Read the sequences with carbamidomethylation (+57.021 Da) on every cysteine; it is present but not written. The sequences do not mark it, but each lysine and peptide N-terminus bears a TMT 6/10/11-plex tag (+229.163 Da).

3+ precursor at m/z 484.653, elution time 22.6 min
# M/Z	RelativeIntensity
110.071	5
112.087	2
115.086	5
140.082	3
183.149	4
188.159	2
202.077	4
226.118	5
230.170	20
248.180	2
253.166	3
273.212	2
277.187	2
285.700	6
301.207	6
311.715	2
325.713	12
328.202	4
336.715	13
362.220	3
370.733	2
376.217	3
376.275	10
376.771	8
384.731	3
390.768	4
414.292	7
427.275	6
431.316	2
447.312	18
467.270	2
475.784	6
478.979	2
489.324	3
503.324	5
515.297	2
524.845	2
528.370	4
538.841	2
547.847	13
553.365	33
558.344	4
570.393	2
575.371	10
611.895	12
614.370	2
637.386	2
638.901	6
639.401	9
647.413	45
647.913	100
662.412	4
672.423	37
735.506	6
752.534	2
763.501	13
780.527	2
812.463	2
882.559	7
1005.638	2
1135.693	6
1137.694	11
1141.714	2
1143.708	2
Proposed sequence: ALRPLPQAK
Certainty: 0.99
PTMs: only the fixed ones | Formula: C61[13C]8H120N16[15N]2O15 | Calculated monoisotopic mass: 1450.9390 Da | Protein: Lysine--tRNA ligase (lysS, A0AAD0YZA9) | Neutral mass: 1450.937 Da | Residues the ladder does not order: P4-L5
Fragment assignments: 376.28: y1, 447.31: y2, 575.37: y3, 672.42: y4, 336.72: y4^2, 882.56: y6, 301.21: b1, 414.29: b2, 570.39: b3, 285.70: b3^2, 780.53: b5, 390.77: b5^2, 1005.64: b7, 503.32: b7^2, 538.84: b8^2, 558.34: y3-NH3, 328.20: y4-NH3^2, 553.37: b3-NH3, 277.19: b3-NH3^2, 325.71: b4-NH3^2, 763.50: b5-NH3, 273.21: a1, 752.53: a5, 478.98: precursor-NH3^3, 112.09: immonium R-NH3, 230.17: cleaved tag

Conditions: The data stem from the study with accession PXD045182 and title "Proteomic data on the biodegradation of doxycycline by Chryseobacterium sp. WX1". The analysed material came from Chryseobacterium sp. P567. Recorded for this sample: strain: WX1; material: cells; time: 24 h; medium: doxycycline degradation medium. Peptides were generated by digestion with trypsin. Setup: Orbitrap Exploris 480, HCD.